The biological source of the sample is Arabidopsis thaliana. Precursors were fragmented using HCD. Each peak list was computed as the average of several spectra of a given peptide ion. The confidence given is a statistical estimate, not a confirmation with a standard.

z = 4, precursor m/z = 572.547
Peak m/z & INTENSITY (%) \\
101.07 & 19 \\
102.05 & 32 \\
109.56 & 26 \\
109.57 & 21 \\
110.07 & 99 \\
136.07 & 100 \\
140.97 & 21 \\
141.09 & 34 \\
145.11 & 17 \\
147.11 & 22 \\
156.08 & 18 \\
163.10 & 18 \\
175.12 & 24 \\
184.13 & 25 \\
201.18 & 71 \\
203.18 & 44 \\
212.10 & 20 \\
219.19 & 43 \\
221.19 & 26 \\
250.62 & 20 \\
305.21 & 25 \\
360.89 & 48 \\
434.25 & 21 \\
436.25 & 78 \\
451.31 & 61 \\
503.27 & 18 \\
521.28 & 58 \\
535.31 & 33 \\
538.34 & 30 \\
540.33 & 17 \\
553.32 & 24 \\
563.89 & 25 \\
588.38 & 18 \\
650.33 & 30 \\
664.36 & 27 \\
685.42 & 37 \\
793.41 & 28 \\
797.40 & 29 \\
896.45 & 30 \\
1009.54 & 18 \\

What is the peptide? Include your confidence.
* [iTRAQ8plex]-MVEEYTGMQTQPHK[iTRAQ8plex] | 99%

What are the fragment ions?
imm. Q (101.07), imm. E (102.05), imm. H (110.07), imm. Y (136.07), intact tag (305.21), b1 (436.25), y1 (451.31), b2 (535.31), y2 (588.38), b3 (664.36), y3 (685.42), b4 (793.41)

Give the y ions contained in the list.
y1, y2 and y3.

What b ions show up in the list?
b1, b2, b3 and b4.

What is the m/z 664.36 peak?
m/z 664.36 is assigned as b3, that is, the first 3 residues (MVE), charge 1+.